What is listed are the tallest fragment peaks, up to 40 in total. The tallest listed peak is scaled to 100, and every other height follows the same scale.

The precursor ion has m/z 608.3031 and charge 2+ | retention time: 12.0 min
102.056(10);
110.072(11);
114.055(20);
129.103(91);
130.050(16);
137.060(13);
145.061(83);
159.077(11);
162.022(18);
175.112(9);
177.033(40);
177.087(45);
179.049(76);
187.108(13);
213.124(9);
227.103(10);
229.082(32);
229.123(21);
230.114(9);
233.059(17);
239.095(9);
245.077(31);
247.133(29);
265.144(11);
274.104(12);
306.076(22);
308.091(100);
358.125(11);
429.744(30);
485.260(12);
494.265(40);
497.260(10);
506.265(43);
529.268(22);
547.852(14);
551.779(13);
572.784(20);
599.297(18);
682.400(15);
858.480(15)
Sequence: [+42.0106]-ADEGPRKGSVSA
Estimated confidence: highly likely, 90%
Other candidates: none close
Modified residues: acetylation on the N-terminus | Precursor mass error: +2.1 ppm | Share of listed intensity explained: 25% | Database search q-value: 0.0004 | Species: Mus musculus | Neutral mass: 1214.592 Da | Residues whose order the peaks leave open: G4-V10, S11-A12
Interpreted peaks: 102.056 [imm(E)], 114.055 [b1], 159.077 [y2-H2O], 177.087 [y2], 229.082 [b2], 358.125 [b3], 429.744 [y9++], 485.260 [y10-H2O++], 494.265 [y10++], 551.779 [y11++], 599.297 [precursor-H2O++], 858.480 [y9]

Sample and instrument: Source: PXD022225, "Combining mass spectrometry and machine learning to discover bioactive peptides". Organism of origin: Mus musculus. Enzyme field: none; sample not digested. Spectra were acquired by HCD fragmentation.